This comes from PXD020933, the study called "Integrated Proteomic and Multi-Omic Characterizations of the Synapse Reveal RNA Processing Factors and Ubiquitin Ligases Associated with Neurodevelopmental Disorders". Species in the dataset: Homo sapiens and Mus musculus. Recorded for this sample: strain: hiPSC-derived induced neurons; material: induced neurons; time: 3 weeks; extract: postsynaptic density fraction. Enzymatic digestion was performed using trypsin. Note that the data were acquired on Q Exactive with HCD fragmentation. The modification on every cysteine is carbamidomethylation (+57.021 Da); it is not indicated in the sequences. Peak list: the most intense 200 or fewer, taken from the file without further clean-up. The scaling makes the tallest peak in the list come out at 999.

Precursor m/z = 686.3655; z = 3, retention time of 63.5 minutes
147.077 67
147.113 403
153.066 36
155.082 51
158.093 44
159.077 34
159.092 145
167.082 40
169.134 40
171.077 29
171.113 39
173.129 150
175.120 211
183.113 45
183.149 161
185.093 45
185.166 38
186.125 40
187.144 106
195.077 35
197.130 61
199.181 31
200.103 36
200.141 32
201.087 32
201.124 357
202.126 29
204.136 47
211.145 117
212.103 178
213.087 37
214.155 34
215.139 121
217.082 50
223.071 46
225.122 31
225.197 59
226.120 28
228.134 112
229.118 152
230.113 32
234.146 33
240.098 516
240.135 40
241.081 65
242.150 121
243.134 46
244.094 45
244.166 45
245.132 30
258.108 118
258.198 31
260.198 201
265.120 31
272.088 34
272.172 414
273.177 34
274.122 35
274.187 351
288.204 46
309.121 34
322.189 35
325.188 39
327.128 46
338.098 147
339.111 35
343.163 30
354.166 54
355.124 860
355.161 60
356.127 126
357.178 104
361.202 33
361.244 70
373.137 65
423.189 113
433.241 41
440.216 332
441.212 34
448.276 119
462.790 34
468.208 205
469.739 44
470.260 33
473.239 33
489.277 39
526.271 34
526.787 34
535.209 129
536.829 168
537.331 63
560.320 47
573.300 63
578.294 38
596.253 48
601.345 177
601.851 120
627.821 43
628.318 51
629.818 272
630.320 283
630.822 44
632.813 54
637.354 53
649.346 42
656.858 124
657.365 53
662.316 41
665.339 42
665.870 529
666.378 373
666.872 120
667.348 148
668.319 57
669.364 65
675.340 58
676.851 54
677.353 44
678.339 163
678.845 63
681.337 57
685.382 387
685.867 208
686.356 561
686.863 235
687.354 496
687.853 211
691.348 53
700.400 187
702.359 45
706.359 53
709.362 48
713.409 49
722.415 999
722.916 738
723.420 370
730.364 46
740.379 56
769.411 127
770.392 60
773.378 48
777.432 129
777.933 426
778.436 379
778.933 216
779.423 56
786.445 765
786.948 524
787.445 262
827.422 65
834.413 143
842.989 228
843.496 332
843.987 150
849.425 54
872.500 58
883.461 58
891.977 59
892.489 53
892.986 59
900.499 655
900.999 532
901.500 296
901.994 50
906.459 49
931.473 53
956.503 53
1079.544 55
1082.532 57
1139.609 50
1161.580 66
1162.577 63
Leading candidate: EQDLQLEELRQQVSTLK
Match confidence: confident
Other possibilities: none found
Modified residues: none; Elemental formula: C87H149N25O32; Calculated monoisotopic mass: 2056.0800 Da; Bonds covered: 12 of 16; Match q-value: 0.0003; Protein: General vesicular transport factor p115 (USO1, O60763); Location: 661-677; Organism: Homo sapiens; Neutral mass: 2056.075 Da
Identified fragments:
m/z 147.113: y1
m/z 187.144: internal-TL-CO
m/z 197.130: internal-TL-H2O
m/z 200.141: internal-QV-CO
m/z 201.124: internal-DL-CO
m/z 202.126: internal-DL-CO isotope
m/z 214.155: internal-LQ-CO
m/z 215.139: internal-TL
m/z 225.122: internal-LE-H2O
m/z 228.134: internal-QV
m/z 229.118: internal-DL
m/z 230.113: a2
m/z 240.098: b2-H2O
m/z 241.081: b2-NH3
m/z 242.150: internal-LQ
m/z 243.134: internal-LE
m/z 244.094: internal-QD
m/z 258.108: b2
m/z 260.198: y2
m/z 355.124: b3-H2O
m/z 356.127: b3-H2O isotope
m/z 357.178: internal-QDL
m/z 361.244: y3
m/z 373.137: b3
m/z 448.276: y4
m/z 468.208: b4-H2O
m/z 470.260: internal-DLQL
m/z 536.829: y9 2+
m/z 537.331: y9 2+ isotope
m/z 601.345: y10 2+
m/z 601.851: y10 2+ isotope
m/z 627.821: b10 2+
m/z 628.318: b10 2+ isotope
m/z 656.858: y11-H2O 2+
m/z 657.365: y11-H2O 2+ isotope
m/z 665.870: y11 2+
m/z 666.378: y11 2+ isotope
m/z 709.362: b6-H2O
m/z 713.409: y12-H2O 2+
m/z 722.415: y12 2+
m/z 722.916: y12 2+ isotope
m/z 723.420: y12 2+ 2nd isotope
m/z 777.432: y13-H2O 2+
m/z 777.933: y13-NH3 2+
m/z 778.436: y13-NH3 2+ isotope
m/z 778.933: y13-NH3 2+ 2nd isotope
m/z 786.445: y13 2+
m/z 786.948: y13 2+ isotope
m/z 787.445: y13 2+ 2nd isotope
m/z 842.989: y14 2+
m/z 843.496: y14 2+ isotope
m/z 891.977: y15-NH3 2+
m/z 900.499: y15 2+
m/z 900.999: y15 2+ isotope
m/z 901.500: y15 2+ 2nd isotope
m/z 901.994: y15 2+ 3rd isotope